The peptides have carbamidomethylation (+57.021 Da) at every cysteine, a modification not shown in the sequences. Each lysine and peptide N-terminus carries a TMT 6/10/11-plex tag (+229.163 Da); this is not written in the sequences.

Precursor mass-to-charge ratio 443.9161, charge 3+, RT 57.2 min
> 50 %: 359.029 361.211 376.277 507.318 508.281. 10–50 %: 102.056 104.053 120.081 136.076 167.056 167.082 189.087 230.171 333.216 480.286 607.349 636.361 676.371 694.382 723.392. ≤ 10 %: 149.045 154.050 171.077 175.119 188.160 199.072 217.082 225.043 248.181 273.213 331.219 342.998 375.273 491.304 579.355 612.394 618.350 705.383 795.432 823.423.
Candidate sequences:
1. MFVSEMK - confident
Modifications: only the fixed ones; Calculated monoisotopic mass: 1328.7238 Da; Precursor error: +2.0 ppm; Bond coverage: 6 of 6; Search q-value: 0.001; Species: Oreochromis niloticus; Residues whose order the peaks leave open: none
Ions assigned:
mz,ion
376.277,y1
508.281,b2
361.211,b1
507.318,y2
230.171,cleaved tag
102.056,imm(E)
104.053,imm(M)
607.349,b3
120.081,imm(F)
676.371,b4-H2O
480.286,a2
189.087,internal SE-CO
333.216,a1
694.382,b4
636.361,y3
723.392,y4
217.082,internal SE
579.355,a3
618.350,y3-H2O
823.423,b5
199.072,internal SE-H2O
795.432,a5
705.383,y4-H2O

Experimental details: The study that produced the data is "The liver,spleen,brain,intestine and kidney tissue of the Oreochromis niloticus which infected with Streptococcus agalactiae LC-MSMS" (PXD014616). The sample analysed here came from Oreochromis niloticus niloticus. Conditions of this sample: fraction: 5. Cleaved with trypsin. MS2 spectra: HCD, acquired on Q Exactive.